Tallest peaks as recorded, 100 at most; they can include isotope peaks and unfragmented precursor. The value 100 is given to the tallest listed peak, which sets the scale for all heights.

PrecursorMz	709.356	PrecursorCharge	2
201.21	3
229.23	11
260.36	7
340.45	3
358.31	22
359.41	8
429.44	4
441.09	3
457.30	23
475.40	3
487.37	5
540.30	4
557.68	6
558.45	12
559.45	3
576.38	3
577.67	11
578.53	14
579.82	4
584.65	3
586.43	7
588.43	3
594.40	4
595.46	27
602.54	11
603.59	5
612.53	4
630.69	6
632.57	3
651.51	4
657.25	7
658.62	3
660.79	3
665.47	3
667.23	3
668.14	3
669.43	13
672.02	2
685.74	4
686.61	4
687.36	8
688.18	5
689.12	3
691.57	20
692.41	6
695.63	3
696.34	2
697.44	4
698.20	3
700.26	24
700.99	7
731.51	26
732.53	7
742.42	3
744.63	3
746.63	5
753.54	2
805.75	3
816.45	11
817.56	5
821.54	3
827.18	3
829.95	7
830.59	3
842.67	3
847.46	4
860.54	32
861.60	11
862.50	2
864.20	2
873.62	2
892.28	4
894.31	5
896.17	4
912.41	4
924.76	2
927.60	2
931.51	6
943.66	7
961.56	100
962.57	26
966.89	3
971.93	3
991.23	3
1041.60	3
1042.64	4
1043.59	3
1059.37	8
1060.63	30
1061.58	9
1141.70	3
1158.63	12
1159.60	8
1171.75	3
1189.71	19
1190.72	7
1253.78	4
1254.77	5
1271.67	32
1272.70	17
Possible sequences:
1. DIEVTEEDQVLK, probability 99%
Mods: none
Elemental formula: C60H100N14O25
Monoisotopic mass: 1416.6984 Da
Matched intensity: 68%
Bond coverage: 10 of 11
Order not shown by the fragments: D1-I2
Marked peaks:
* 260.36 = y2+
* 359.41 = y3+
* 487.37 = y4+
* 602.54 = y5+
* 731.51 = y6+
* 860.54 = y7+
* 961.56 = y8+
* 1060.63 = y9+
* 1189.71 = y10+
* 595.46 = y10++
* 229.23 = b2+
* 358.31 = b3+
* 457.30 = b4+
* 558.45 = b5+
* 687.36 = b6+
* 816.45 = b7+
* 931.51 = b8+
* 1158.63 = b10+
* 1271.67 = b11+
* 943.66 = y8-H2O+
* 1171.75 = y10-H2O+
* 540.30 = b5-H2O+
* 669.43 = b6-H2O+
* 1041.60 = b9-H2O+
* 1253.78 = b11-H2O+
* 201.21 = a2+
* 700.26 = precursor-H2O++
* 559.45 = b5+ isotope
* 603.59 = y5+ isotope
* 732.53 = y6+ isotope
* 817.56 = b7+ isotope
* 861.60 = y7+ isotope
* 962.57 = y8+ isotope
* 1061.58 = y9+ isotope
* 1159.60 = b10+ isotope
* 1190.72 = y10+ isotope
* 1272.70 = b11+ isotope

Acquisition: The study covers Bathymodiolus thermophilus and Bathymodiolus azoricus. Sample conditions: material: gill tissue. Enzyme: trypsin. Fragments were measured at unit resolution, so match them within 0.5 m/z.